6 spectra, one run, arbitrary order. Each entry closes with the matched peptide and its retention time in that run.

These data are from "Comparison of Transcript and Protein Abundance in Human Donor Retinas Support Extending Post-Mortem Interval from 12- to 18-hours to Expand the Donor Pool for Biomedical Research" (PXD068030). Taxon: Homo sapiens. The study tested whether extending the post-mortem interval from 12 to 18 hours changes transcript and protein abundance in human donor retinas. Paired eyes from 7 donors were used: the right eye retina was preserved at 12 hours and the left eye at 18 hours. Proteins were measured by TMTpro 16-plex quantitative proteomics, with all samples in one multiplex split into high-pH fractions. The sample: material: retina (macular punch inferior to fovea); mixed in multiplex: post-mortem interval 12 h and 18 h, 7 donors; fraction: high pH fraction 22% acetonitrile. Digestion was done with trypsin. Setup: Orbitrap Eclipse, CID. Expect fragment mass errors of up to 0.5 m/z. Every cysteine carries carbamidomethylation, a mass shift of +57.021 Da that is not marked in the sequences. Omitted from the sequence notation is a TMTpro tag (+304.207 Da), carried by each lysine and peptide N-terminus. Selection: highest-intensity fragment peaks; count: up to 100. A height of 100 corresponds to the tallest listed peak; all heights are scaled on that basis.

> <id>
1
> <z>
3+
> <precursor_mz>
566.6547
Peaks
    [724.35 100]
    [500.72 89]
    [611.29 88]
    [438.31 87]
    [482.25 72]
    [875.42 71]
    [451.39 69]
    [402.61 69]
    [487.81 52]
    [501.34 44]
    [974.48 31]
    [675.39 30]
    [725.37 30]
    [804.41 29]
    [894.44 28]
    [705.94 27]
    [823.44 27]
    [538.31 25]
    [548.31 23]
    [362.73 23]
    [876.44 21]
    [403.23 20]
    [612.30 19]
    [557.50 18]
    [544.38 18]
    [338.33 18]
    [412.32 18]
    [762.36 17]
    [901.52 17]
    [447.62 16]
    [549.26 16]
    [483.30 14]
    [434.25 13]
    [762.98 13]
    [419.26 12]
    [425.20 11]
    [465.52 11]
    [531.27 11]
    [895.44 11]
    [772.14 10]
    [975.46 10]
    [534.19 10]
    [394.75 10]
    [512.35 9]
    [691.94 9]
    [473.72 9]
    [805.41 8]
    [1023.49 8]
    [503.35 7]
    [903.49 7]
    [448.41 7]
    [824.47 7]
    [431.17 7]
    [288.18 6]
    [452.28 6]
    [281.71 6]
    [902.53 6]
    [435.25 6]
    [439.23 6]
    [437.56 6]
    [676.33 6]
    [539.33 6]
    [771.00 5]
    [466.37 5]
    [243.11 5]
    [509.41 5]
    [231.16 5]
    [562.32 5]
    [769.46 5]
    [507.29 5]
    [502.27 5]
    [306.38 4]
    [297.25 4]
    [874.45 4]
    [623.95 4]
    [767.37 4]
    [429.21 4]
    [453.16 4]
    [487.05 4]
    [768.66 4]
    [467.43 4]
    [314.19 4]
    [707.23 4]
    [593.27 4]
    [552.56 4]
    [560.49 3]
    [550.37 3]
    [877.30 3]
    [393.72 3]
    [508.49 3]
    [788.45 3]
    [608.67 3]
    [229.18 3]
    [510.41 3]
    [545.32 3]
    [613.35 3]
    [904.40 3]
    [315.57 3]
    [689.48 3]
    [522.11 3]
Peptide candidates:
  EQLEAVLEGHLR	almost certain, 99%
Identified fragments: y6 at 724.35, y5 at 611.29, b5++ at 438.31, y4 at 482.25, b5 at 875.42, b6++ at 487.81, b6 at 974.48, b3 at 675.39, y6 isotope at 725.37, b4 at 804.41, y8 at 894.44, b10++ at 705.94, y7 at 823.44, y6++ at 362.73, b5 isotope at 876.44, y5 isotope at 612.30, b7++ at 544.38, b3++ at 338.33, y7++ at 412.32, b11++ at 762.36, y8++ at 447.62, y4 isotope at 483.30, b1 at 434.25, y3 at 425.20, y8 isotope at 895.44, b6 isotope at 975.46, a2 at 534.19, y9++ at 512.35, y9 at 1023.49, y7 isotope at 824.47, y2 at 288.18, b3 isotope at 676.33, b2 at 562.32, y5-H2O at 593.27
tR = 67.5 min

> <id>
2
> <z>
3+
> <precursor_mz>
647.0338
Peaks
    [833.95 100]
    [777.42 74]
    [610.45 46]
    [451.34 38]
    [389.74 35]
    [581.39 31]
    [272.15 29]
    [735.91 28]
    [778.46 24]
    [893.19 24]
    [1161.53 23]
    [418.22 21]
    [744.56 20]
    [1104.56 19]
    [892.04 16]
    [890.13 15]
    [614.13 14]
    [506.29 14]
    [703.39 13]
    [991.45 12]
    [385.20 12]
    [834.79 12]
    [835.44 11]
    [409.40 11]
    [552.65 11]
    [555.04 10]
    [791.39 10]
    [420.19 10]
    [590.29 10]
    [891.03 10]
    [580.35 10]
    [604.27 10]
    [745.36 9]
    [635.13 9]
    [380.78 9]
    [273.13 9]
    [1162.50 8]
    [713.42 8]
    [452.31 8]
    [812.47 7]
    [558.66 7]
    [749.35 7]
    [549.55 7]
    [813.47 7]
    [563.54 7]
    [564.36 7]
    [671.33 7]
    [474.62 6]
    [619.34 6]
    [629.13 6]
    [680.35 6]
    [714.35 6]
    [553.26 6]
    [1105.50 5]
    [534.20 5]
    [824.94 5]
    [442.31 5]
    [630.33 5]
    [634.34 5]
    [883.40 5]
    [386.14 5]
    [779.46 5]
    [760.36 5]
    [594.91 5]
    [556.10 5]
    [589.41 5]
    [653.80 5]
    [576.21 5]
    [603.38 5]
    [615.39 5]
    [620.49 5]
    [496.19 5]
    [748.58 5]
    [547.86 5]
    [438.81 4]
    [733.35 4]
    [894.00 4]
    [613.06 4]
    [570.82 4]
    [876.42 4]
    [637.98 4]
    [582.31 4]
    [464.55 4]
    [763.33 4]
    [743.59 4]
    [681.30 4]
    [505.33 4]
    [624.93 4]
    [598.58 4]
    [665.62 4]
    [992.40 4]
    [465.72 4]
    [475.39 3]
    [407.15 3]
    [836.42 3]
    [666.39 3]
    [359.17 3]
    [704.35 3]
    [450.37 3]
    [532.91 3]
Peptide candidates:
  TLEDIDLGPTEK	almost certain, 99%
Identified fragments: y1 at 451.34, y4++ at 389.74, b8++ at 581.39, b11-H2O++ at 735.91, y4 at 778.46, b8 at 1161.53, y5++ at 418.22, b7 at 1104.56, b6 at 991.45, y5 at 835.44, b7++ at 552.65, y2 at 580.35, b8 isotope at 1162.50, y1 isotope at 452.31, b10++ at 680.35, b7 isotope at 1105.50, y4 isotope at 779.46, b5 at 876.42, b4 at 763.33, b6 isotope at 992.40, y5 isotope at 836.42
tR = 65.4 min

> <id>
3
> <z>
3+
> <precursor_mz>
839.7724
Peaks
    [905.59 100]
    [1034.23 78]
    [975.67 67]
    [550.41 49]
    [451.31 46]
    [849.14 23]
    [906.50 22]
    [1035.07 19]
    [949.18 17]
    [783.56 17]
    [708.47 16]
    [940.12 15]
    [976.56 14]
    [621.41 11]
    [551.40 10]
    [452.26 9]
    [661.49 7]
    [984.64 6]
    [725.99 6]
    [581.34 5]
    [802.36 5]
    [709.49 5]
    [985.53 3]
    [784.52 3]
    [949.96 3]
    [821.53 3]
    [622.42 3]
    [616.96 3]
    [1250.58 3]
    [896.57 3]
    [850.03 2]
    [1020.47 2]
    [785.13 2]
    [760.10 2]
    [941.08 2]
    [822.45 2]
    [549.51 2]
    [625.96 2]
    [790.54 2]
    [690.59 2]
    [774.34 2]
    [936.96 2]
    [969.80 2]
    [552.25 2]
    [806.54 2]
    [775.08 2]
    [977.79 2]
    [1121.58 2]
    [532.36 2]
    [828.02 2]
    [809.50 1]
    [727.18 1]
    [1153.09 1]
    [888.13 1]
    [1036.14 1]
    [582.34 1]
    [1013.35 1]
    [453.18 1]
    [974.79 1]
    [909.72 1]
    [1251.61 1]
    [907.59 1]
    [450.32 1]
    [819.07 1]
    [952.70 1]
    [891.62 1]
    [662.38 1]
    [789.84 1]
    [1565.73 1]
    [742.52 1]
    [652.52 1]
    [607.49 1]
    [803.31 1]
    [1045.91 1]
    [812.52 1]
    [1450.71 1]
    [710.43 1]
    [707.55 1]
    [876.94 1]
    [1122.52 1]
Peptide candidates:
  FEPQVDTEAEDMISAVK	almost certain, 99%
Identified fragments: b13++ or b5 at 905.59, b16++ at 1034.23, b15-H2O++ at 975.67, y2 at 550.41, y1 at 451.31, b12++ at 849.14, b14++ at 949.18, b11++ at 783.56, y4 at 708.47, b14-H2O++ at 940.12, y3 at 621.41, y2 isotope at 551.40, b9++ at 661.49, b15++ at 984.64, b10++ at 725.99, b2 at 581.34, y4 isotope at 709.49, y5 at 821.53, y3 isotope at 622.42, b8-H2O++ at 616.96, b8 at 1250.58, b13-H2O++ at 896.57, b6 at 1020.47, b2 isotope at 582.34, b8 isotope at 1251.61
tR = 85.2 min

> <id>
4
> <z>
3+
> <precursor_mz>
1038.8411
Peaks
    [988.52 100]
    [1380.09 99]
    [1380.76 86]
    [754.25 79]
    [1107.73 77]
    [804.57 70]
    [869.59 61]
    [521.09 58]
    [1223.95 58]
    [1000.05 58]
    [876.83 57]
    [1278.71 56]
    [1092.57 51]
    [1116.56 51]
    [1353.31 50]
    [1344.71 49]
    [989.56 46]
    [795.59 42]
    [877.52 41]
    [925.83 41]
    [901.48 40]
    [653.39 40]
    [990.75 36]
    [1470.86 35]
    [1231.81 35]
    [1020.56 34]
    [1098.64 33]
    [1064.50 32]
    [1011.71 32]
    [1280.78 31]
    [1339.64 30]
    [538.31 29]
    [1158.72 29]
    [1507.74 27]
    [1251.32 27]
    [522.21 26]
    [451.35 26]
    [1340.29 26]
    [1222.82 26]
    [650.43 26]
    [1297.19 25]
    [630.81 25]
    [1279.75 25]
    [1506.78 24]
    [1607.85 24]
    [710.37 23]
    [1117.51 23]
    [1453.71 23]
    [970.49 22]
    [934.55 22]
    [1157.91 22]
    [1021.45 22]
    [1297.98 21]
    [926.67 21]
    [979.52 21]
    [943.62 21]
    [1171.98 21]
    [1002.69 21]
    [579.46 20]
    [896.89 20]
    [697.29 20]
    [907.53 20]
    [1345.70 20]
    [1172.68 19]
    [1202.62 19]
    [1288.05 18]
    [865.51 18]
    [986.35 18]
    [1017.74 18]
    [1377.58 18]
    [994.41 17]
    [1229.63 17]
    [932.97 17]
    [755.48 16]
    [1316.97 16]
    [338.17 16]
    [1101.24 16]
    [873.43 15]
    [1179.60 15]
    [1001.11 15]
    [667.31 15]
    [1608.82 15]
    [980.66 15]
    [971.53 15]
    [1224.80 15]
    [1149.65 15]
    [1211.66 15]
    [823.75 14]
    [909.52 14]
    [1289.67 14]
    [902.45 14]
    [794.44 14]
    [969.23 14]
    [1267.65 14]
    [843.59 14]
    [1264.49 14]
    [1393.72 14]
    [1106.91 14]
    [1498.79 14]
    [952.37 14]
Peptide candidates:
  TENSENLSVDLTYDIQSFTDTVYR	almost certain, 99%
Identified fragments: y8 at 988.52, y12++ or y6 at 754.25, b17++ at 1107.73, b12++ at 804.57, b15++ at 1000.05, b9 at 1278.71, b7 at 1092.57, y9 at 1116.56, y11 at 1344.71, y8 isotope at 989.56, b12-H2O++ at 795.59, y7 at 901.48, y5 at 653.39, b23++ at 1470.86, b19++ at 1231.81, b16++ at 1064.50, b21++ at 1339.64, y4 at 538.31, y12 at 1507.74, y7++ at 451.35, b19-H2O++ at 1222.82, b9 isotope at 1279.75, b11 at 1506.78, b12 at 1607.85, y9 isotope at 1117.51, y8-H2O at 970.49, b14-H2O++ at 934.55, b6 at 979.52, b14++ at 943.62, y11 isotope at 1345.70, b5 at 865.51, y10 at 1229.63, y2 at 338.17, b8 at 1179.60, b6 isotope at 980.66, y10-H2O at 1211.66, y7 isotope at 902.45, b10 at 1393.72
tR = 105.5 min

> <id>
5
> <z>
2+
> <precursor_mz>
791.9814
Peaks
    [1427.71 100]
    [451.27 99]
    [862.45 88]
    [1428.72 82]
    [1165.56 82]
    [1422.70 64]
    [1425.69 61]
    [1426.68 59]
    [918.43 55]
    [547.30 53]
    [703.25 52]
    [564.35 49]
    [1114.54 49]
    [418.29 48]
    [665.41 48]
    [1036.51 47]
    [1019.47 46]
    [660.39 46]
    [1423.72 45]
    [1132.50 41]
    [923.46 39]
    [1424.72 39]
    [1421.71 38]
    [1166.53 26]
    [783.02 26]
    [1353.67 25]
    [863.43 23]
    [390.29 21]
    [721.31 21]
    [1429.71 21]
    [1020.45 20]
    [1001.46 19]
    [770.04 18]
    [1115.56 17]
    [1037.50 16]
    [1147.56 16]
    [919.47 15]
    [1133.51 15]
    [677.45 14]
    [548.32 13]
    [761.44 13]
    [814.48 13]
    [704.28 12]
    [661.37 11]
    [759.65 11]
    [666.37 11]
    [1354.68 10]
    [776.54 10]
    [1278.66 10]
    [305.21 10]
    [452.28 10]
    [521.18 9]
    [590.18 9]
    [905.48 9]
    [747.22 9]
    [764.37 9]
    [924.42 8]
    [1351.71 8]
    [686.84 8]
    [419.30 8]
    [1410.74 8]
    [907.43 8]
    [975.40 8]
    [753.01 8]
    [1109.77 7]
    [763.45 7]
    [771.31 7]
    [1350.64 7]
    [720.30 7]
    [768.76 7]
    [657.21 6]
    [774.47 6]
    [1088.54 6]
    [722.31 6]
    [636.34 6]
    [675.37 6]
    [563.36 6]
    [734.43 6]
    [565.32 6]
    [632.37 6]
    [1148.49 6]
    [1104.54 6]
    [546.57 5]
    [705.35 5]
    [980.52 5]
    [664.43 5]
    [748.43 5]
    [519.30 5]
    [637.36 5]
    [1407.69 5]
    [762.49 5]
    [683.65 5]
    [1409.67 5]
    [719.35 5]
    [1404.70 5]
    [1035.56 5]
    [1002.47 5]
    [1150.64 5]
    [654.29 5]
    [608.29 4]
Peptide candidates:
  IELEETIK	almost certain, 98%
Identified fragments: y1 at 451.27, y7 at 1165.56, b5 at 918.43, b2 at 547.30, y2 at 564.35, b7-H2O at 1114.54, b1 at 418.29, y3 at 665.41, y6 at 1036.51, b6 at 1019.47, b3 at 660.39, b7 at 1132.50, y5 at 923.46, y7 isotope at 1166.53, precursor-H2O++ at 783.02, a1 at 390.29, b6 isotope at 1020.45, b6-H2O at 1001.46, b7-H2O isotope at 1115.56, y6 isotope at 1037.50, y7-H2O at 1147.56, b5 isotope at 919.47, b7 isotope at 1133.51, b2 isotope at 548.32, a4 at 761.44, b3 isotope at 661.37, y3 isotope at 666.37, y1 isotope at 452.28, y5-H2O at 905.48, y5 isotope at 924.42, b1 isotope at 419.30, b4-H2O at 771.31, y2 isotope at 565.32, a3 at 632.37, a7 at 1104.54, a2 at 519.30, b6-H2O isotope at 1002.47
tR = 62.4 min

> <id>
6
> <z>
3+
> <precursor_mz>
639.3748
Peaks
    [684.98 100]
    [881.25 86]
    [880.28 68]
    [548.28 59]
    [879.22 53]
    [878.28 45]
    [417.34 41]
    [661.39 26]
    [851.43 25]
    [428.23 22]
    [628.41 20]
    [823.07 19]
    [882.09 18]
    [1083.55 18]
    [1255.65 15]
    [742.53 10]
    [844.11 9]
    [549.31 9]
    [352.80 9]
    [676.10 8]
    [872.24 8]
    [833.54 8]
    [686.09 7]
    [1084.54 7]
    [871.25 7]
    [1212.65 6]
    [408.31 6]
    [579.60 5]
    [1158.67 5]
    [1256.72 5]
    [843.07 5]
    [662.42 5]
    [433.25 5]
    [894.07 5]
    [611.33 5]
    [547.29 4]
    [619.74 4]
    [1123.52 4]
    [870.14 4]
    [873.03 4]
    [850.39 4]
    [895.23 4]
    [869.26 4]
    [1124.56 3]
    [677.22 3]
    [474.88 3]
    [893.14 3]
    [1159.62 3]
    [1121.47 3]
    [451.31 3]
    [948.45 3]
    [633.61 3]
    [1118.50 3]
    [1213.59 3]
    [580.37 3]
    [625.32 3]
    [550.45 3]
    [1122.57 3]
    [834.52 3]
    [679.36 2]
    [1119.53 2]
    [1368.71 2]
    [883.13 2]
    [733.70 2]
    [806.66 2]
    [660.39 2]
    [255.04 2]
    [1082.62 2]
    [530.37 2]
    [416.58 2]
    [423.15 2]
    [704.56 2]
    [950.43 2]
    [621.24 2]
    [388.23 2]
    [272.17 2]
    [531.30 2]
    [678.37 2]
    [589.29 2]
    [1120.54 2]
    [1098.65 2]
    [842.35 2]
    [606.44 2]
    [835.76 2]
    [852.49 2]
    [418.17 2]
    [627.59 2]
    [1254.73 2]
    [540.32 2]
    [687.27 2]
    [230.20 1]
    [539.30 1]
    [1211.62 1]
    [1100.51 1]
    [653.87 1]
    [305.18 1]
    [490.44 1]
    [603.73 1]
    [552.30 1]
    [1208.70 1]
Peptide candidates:
  QDLPPLDEKPR	almost certain, 99%
Identified fragments: y9++ at 684.98, b2 at 548.28, y4++ at 417.34, b3 at 661.39, b5++ at 428.23, y8++ at 628.41, b9++ at 823.07, b7 at 1083.55, y8 at 1255.65, y10++ at 742.53, b2 isotope at 549.31, y3++ at 352.80, y9-H2O++ at 676.10, y4 at 833.54, b7 isotope at 1084.54, b8 at 1212.65, y7 at 1158.67, y8 isotope at 1256.72, b3 isotope at 662.42, b1 at 433.25, y5++ at 474.88, y7 isotope at 1159.62, y5 at 948.45, b8 isotope at 1213.59, y4 isotope at 834.52, y9 at 1368.71
tR = 46.4 min